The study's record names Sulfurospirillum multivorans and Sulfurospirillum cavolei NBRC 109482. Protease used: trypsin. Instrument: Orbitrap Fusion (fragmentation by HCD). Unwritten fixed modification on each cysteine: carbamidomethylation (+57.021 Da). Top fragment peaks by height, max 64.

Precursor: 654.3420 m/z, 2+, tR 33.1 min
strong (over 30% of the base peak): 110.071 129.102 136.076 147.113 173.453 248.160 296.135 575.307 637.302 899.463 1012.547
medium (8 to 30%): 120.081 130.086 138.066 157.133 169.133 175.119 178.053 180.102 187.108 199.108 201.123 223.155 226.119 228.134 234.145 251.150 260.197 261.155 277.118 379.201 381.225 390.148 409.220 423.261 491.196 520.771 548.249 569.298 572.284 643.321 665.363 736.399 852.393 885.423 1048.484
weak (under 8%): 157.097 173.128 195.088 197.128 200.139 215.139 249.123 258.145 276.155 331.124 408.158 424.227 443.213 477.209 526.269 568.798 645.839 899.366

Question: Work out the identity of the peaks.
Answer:
110.07  imm. H
129.10  y1-18
130.09  y1-17
136.08  imm. Y
147.11  y1
195.09  int(GH)
223.16  int(HI-28)
251.15  int(HI)
260.20  y2
296.14  b3
381.23  a4
409.22  b4
423.26  y3
443.21  b8^2+
477.21  int(YANQ)
572.28  b5
575.31  y9^2+
643.32  b6
665.36  y5
736.40  y6
885.42  b8
899.46  y7
1012.55  y8
1048.48  b9

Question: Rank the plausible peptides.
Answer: TGHIYANQYLK
How sure: very strong, 99%

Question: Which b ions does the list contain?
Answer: b3, b4, b5, b6, b8 and b9.

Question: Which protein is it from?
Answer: Polar amino acid-binding periplasmic protein (SMUL_2075, A0AA86DZY4, Sulfurospirillum multivorans), residues 142 to 152.

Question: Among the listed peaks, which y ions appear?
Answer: y1, y2, y3, y5, y6, y7, y8 and y9.